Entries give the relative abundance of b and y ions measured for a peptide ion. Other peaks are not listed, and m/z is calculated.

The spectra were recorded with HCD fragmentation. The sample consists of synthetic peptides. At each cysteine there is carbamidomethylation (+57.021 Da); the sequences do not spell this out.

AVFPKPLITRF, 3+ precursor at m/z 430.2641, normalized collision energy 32
971.604 <0.04> (y8)
874.551 <0.11> (y7)
746.456 <1.00> (y6)
649.403 <0.07> (y5)
559.840 <0.09> (y9²⁺)
536.319 <0.11> (y4)
486.305 <0.07> (y8²⁺)
437.779 <0.08> (y7²⁺)
423.235 <0.08> (y3)
373.732 <0.11> (y6²⁺)
171.113 <0.11> (b2)

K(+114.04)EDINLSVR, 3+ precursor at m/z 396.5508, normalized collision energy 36
714.342 <0.05> (b5)
600.299 <0.14> (b4)
588.346 <0.38> (y5)
487.215 <0.47> (b3)
474.303 <0.44> (y4)
372.188 <0.16> (b2)
361.219 <1.00> (y3)
274.187 <0.37> (y2)
175.119 <0.66> (y1)

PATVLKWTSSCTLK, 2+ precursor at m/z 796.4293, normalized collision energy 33
1423.761 <0.05> (y12)
1223.645 <0.45> (y10)
1110.561 <0.63> (y9)
1071.583 <0.05> (b10)
982.466 <1.00> (y8)
747.903 <0.05> (y13²⁺)
712.384 <0.18> (y12²⁺)
695.339 <0.24> (y6)
610.392 <0.08> (b6)
608.307 <0.11> (y5)
555.784 <0.08> (y9²⁺)
482.297 <0.24> (b5)
369.213 <0.39> (b4)
361.245 <0.08> (y3)
270.145 <0.53> (b3)
260.197 <0.16> (y2)
169.097 <0.26> (b2)
147.113 <0.21> (y1)

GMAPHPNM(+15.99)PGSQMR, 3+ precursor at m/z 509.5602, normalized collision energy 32
1033.455 <0.54> (y9)
936.403 <0.07> (y8)
852.349 <0.07> (b8)
822.360 <0.06> (y7)
705.314 <0.10> (b7)
675.324 <1.00> (y6)
669.806 <0.42> (y12²⁺)
634.287 <0.38> (y11²⁺)
585.761 <0.47> (y10²⁺)
578.271 <0.23> (y5)
521.250 <0.22> (y4)
517.231 <0.34> (y9²⁺)
494.218 <0.06> (b5)
434.218 <0.06> (y3)
426.678 <0.04> (b8²⁺)
353.160 <0.04> (b7²⁺)
338.166 <0.16> (y6²⁺)
306.159 <0.26> (y2)
260.106 <0.10> (b3)
189.069 <0.55> (b2)
175.119 <0.18> (y1)